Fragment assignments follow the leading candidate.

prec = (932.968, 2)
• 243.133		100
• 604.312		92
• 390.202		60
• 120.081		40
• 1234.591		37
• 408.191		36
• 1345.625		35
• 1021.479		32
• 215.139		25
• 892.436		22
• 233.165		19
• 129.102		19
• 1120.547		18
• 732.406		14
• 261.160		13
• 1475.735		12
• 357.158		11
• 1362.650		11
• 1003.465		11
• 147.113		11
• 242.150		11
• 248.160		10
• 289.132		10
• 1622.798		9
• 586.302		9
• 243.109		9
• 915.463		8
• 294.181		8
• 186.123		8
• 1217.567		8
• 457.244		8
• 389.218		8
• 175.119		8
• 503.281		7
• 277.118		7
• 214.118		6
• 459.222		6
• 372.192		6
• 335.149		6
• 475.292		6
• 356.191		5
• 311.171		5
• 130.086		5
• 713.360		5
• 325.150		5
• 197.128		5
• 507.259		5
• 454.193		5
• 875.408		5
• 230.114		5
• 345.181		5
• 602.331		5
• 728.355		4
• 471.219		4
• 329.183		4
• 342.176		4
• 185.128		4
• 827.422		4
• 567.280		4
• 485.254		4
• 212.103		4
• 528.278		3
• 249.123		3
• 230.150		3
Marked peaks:
imm F: 120.081
y1-H2O: 129.102
y1-NH3: 130.086
y1: 147.113
internal NV-CO: 186.123
internal PV: 197.128
internal NV: 214.118
a2: 215.139
y2-H2O: 230.150
internal FL-CO: 233.165
internal LQ: 242.150
internal QN: 243.109
b2: 243.133
y2: 248.160
internal EF-CO: 249.123
internal FL: 261.160
internal EF: 277.118
internal C[Carbamidomethyl]K: 289.132
internal QNV: 342.176
internal LQN: 356.191
internal PVC[Carbamidomethyl]: 357.158
b3-H2O: 372.192
internal FLQ: 389.218
b3: 390.202
y3: 408.191
internal QNVE: 471.219
a4: 475.292
internal C[Carbamidomethyl]KPV: 485.254
b4: 503.281
y4: 507.259
y5-H2O: 586.302
y5: 604.312
b6-NH3: 728.355
y6: 732.406
b7-NH3: 827.422
y7-NH3: 875.408
y7: 892.436
y8-H2O: 1003.465
y8: 1021.479
y9: 1120.547
y10-NH3: 1217.567
y10: 1234.591
y11-NH3: 1345.625
y11: 1362.650
y12: 1475.735
y13: 1622.798
Top hit: LEFLQNVEC[Carbamidomethyl]KPVC[Carbamidomethyl]TK (0.99)
Formula: C81H133N21O25S2
Cleavages seen: 13 of 14
Measured neutral mass: 1863.921 Da

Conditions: Species listed for the study: Spodoptera frugiperda and Trichoplusia ni. Sample details: strain: Sf21; material: cells; extract: tryptic peptides, high pH reversed-phase prefractionated; method: MaxQuant Andromeda peak list, HCD FTMS. Enzymatic digestion was performed using trypsin. Peaks come from MaxQuant's processed lists, in which most multiply charged fragments are given as 1+.